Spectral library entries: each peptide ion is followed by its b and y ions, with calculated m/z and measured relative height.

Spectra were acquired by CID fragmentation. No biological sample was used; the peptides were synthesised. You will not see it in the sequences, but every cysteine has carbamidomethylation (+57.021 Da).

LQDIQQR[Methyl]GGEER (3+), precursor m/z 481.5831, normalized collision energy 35
<pre>
#1 242.1499 9 (b2)
#2 304.1616 4 (y2)
#3 357.1768 3 (b3)
#4 359.1855 1 (y6++)
#5 423.2148 3 (y7++)
#6 470.2609 20 (b4)
#7 543.7861 8 (y9++)
#8 547.2471 1 (y5)
#9 570.2938 2 (b10++)
#10 601.2996 100 (y10++)
#11 665.3289 8 (y11++)
</pre>

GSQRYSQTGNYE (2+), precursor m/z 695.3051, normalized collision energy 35
<pre>
#1 273.1194 2 (b3)
#2 311.1237 22 (y2)
#3 425.1667 4 (y3)
#4 429.2205 10 (b4)
#5 454.7147 1 (b8++)
#6 482.1881 10 (y4)
#7 483.2254 2 (b9++)
#8 540.2469 7 (b10++)
#9 583.2358 39 (y5)
#10 592.2838 18 (b5)
#11 621.7785 100 (b11++)
#12 623.2784 13 (y10++)
#13 666.7944 2 (y11++)
#14 679.3158 20 (b6)
#15 711.2944 9 (y6)
#16 798.3264 12 (y7)
#17 807.3744 52 (b7)
#18 908.4221 39 (b8)
#19 961.3898 10 (y8)
#20 965.4435 11 (b9)
#21 1079.4865 37 (b10)
#22 1117.4908 3 (y9)
#23 1242.5498 2 (b11)
</pre>

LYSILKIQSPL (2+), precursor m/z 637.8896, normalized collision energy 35
<pre>
#1 229.1547 37 (y2)
#2 277.1547 14 (b2)
#3 316.1867 51 (y3)
#4 364.1867 8 (b3)
#5 399.7578 1 (y7++)
#6 444.2453 7 (y4)
#7 456.2999 2 (y8++)
#8 477.2708 6 (b4)
#9 480.2999 18 (b8++)
#10 499.8159 5 (y9++)
#11 523.8159 2 (b9++)
#12 557.3293 13 (y5)
#13 572.3422 48 (b10++)
#14 581.3475 9 (y10++)
#15 590.3548 16 (b5)
#16 685.4243 42 (y6)
#17 718.4498 9 (b6)
#18 798.5084 45 (y7)
#19 831.5339 21 (b7)
#20 911.5924 11 (y8)
#21 959.5924 100 (b8)
#22 998.6245 59 (y9)
#23 1046.6245 75 (b9)
#24 1143.6772 1 (b10)
</pre>

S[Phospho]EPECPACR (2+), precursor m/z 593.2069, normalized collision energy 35
<pre>
#1 175.1190 2 (y1)
#2 297.0482 2 (b2)
#3 335.1496 2 (y2)
#4 445.1864 100 (y7++)
#5 503.2395 20 (y4)
#6 523.1436 4 (b4)
#7 663.2701 10 (y5)
#8 683.1743 7 (b5)
#9 792.3127 3 (y6)
#10 889.3655 7 (y7)
#11 1011.2947 2 (b8)
</pre>

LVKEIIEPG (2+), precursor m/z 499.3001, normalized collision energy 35
<pre>
#1 173.0921 56 (y2)
#2 213.1598 15 (b2)
#3 302.1347 13 (y3)
#4 341.2547 8 (b3)
#5 393.2238 4 (y7++)
#6 413.2577 6 (b7++)
#7 415.2187 13 (y4)
#8 442.7580 12 (y8++)
#9 461.7840 38 (b8++)
#10 470.2973 4 (b4)
#11 583.3813 67 (b5)
#12 657.3454 4 (y6)
#13 696.4655 35 (b6)
#14 785.4404 23 (y7)
#15 825.5081 100 (b7)
</pre>

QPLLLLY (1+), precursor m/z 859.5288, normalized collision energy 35
<pre>
#1 339.2027 3 (b3)
#2 408.2493 3 (y3)
#3 452.2867 8 (b4)
#4 521.3334 4 (y4)
#5 565.3708 35 (b5)
#6 634.4174 3 (y5)
#7 678.4549 100 (b6)
</pre>

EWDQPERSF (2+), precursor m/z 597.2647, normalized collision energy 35
<pre>
#1 253.1183 8 (y2)
#2 316.1292 3 (b2)
#3 382.1903 2 (y6++)
#4 409.2194 11 (y3)
#5 431.1561 6 (b3)
#6 439.7038 2 (y7++)
#7 514.7252 20 (b8++)
#8 532.7434 4 (y8++)
#9 538.2620 3 (y4)
#10 559.2147 7 (b4)
#11 635.3148 100 (y5)
#12 656.2675 1 (b5)
#13 763.3734 7 (y6)
#14 785.3101 2 (b6)
#15 878.4003 11 (y7)
#16 941.4112 5 (b7)
#17 1028.4432 3 (b8)
</pre>

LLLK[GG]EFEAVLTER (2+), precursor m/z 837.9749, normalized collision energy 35
<pre>
#1 304.1616 7 (y2)
#2 340.2595 3 (b3)
#3 405.2092 42 (y3)
#4 518.2933 80 (y4)
#5 582.3973 27 (b4)
#6 617.3617 36 (y5)
#7 668.3488 43 (y10++)
#8 688.3988 49 (y6)
#9 711.4399 25 (b5)
#10 724.8908 68 (y11++)
#11 781.4329 46 (y12++)
#12 817.4414 35 (y7)
#13 858.5084 13 (b6)
#14 964.5098 72 (y8)
#15 987.5510 21 (b7)
#16 1058.5880 17 (b8)
#17 1093.5524 100 (y9)
#18 1157.6565 40 (b9)
#19 1270.7406 28 (b10)
#20 1335.6903 18 (y10)
#21 1371.7882 6 (b11)
#22 1448.7744 6 (y11)
#23 1500.8308 5 (b12)
</pre>

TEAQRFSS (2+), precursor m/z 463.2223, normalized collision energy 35
<pre>
#1 193.0819 6 (y2)
#2 231.0975 55 (b2)
#3 248.6293 2 (y4++)
#4 302.1347 9 (b3)
#5 340.1503 4 (y3)
#6 348.1772 6 (y6++)
#7 367.1850 6 (b6++)
#8 410.7010 54 (b7++)
#9 412.6985 1 (y7++)
#10 430.1932 5 (b4)
#11 496.2514 14 (y4)
#12 586.2944 8 (b5)
#13 624.3100 15 (y5)
#14 695.3471 100 (y6)
#15 733.3628 15 (b6)
#16 820.3948 4 (b7)
#17 824.3897 1 (y7)
</pre>

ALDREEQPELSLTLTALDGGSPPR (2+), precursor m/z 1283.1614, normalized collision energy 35
<pre>
#1 369.2245 2 (y3)
#2 456.2565 4 (y4)
#3 513.2780 1 (y5)
#4 570.2994 100 (y6)
#5 585.2991 4 (b5)
#6 685.3264 3 (y7)
#7 714.3417 19 (b6)
#8 798.4105 3 (y8)
#9 813.9385 2 (y16++)
#10 842.4003 10 (b7)
#11 869.4476 3 (y9)
#12 970.4952 6 (y10)
#13 1068.4956 17 (b9)
#14 1083.5793 5 (y11)
#15 1133.5873 87 (y21++)
#16 1181.5797 4 (b10)
#17 1184.6270 7 (y12)
#18 1191.1008 7 (y22++)
#19 1247.6428 3 (y23++)
#20 1268.6117 6 (b11)
#21 1297.7111 3 (y13)
#22 1381.6958 3 (b12)
#23 1384.7430 8 (y14)
#24 1482.7434 2 (b13)
#25 1497.8271 16 (y15)
#26 1595.8275 2 (b14)
#27 1626.8698 2 (y16)
#28 1696.8752 10 (b15)
#29 1723.9225 18 (y17)
#30 1767.9124 2 (b16)
#31 1851.9811 9 (y18)
#32 1880.9963 3 (b17)
#33 1981.0237 3 (y19)
#34 1996.0233 77 (b18)
</pre>

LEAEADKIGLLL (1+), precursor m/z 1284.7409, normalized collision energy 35
<pre>
#1 443.2137 5 (b4)
#2 514.2507 14 (b5)
#3 528.3755 8 (y5)
#4 629.2777 41 (b6)
#5 656.4705 22 (y6)
#6 757.3727 27 (b7)
#7 771.4974 14 (y7)
#8 842.5346 14 (y8)
#9 870.4567 100 (b8)
#10 927.4782 24 (b9)
#11 1040.5623 65 (b10)
#12 1042.6143 19 (y10)
#13 1153.6464 57 (b11)
#14 1171.6569 5 (y11)
</pre>

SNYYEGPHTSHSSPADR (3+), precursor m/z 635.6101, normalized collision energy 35
<pre>
#1 202.0822 8 (b2)
#2 365.1456 14 (b3)
#3 385.1830 2 (y7++)
#4 428.6990 2 (y8++)
#5 458.2358 6 (y4)
#6 479.2229 5 (y9++)
#7 528.2089 6 (b4)
#8 545.2678 5 (y5)
#9 547.7523 3 (y10++)
#10 568.7358 31 (b10++)
#11 596.2787 20 (y11++)
#12 624.7894 64 (y12++)
#13 657.2515 5 (b5)
#14 680.7812 28 (b12++)
#15 689.3107 60 (y13++)
#16 714.2729 2 (b6)
#17 724.2973 5 (b13++)
#18 769.3588 2 (y7)
#19 770.8424 100 (y14++)
#20 772.8237 2 (b14++)
#21 852.3741 93 (y15++)
#22 856.3907 3 (y8)
#23 865.8557 16 (b16++)
#24 909.3955 1 (y16++)
#25 948.3846 1 (b8)
#26 957.4385 1 (y9)
</pre>

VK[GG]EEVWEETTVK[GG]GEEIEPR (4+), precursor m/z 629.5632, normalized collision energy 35
<pre>
#1 201.1108 8 (y3++)
#2 236.1317 1 (b3++)
#3 257.6528 11 (y4++)
#4 272.1717 53 (y2)
#5 300.6530 12 (b4++)
#6 322.1741 9 (y5++)
#7 342.2136 11 (b2)
#8 350.1872 1 (b5++)
#9 357.8525 6 (y8+++)
#10 386.6954 6 (y6++)
#11 390.8753 4 (y9+++)
#12 401.2143 46 (y3)
#13 415.2061 30 (y7++)
#14 424.5579 5 (y10+++)
#15 443.2269 46 (b6++)
#16 458.2404 9 (y11+++)
#17 471.2562 13 (b3)
#18 501.2546 8 (y12+++)
#19 507.7482 47 (b7++)
#20 514.2984 56 (y4)
#21 536.2751 66 (y8++)
#22 544.2688 26 (y13+++)
#23 562.9493 29 (b12+++)
#24 572.2695 67 (b8++)
#25 581.9565 10 (b13+++)
#26 585.8093 100 (y9++)
#27 600.2988 73 (b4)
#28 606.2952 63 (y14+++)
#29 622.7933 5 (b9++)
#30 636.3331 7 (y10++)
#31 639.3181 2 (y15+++)
#32 643.3409 41 (y5)
#33 667.9849 26 (b15+++)
#34 673.3171 29 (b10++)
#35 682.3323 4 (y16+++)
#36 686.8570 55 (y11++)
#37 699.3672 59 (b5)
#38 705.6796 18 (b16+++)
#39 722.8514 31 (b11++)
#40 725.3464 5 (y17+++)
#41 748.6937 12 (b17+++)
#42 751.3783 77 (y12++)
#43 772.3835 11 (y6)
#44 781.0447 13 (b18+++)
#45 806.0591 9 (y18+++)
#46 815.8996 56 (y13++)
#47 829.4050 30 (y7)
#48 843.9203 93 (b12++)
#49 872.4310 15 (b13++)
#50 885.4465 31 (b6)
#51 908.9392 9 (y14++)
#52 936.9523 13 (b14++)
#53 958.4734 1 (y15++)
#54 1001.4736 43 (b15++)
#55 1014.4891 13 (b7)
#56 1058.0156 3 (b16++)
#57 1071.5430 4 (y8)
#58 1087.5160 1 (y17++)
#59 1143.5317 5 (b8)
#60 1170.6113 1 (y9)
</pre>

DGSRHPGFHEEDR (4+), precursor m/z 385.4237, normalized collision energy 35
<pre>
#1 175.1190 6 (y1)
#2 274.6192 1 (y4++)
#3 277.1275 10 (b5++)
#4 278.1243 2 (y6+++)
#5 290.1459 5 (y2)
#6 329.4824 100 (y8+++)
#7 331.1546 5 (b9+++)
#8 343.1486 2 (y5++)
#9 354.1646 1 (b7++)
#10 374.1688 6 (b10+++)
#11 375.1687 1 (y9+++)
#12 416.1888 2 (b4)
#13 416.6828 5 (y6++)
#14 419.1885 7 (y3)
#15 427.6988 2 (b8++)
#16 445.1936 7 (y7++)
#17 455.5253 3 (b12+++)
#18 456.2131 6 (y11+++)
#19 475.2202 4 (y12+++)
#20 493.7200 28 (y8++)
#21 496.2283 9 (b9++)
#22 548.2311 7 (y4)
#23 553.2477 17 (b5)
</pre>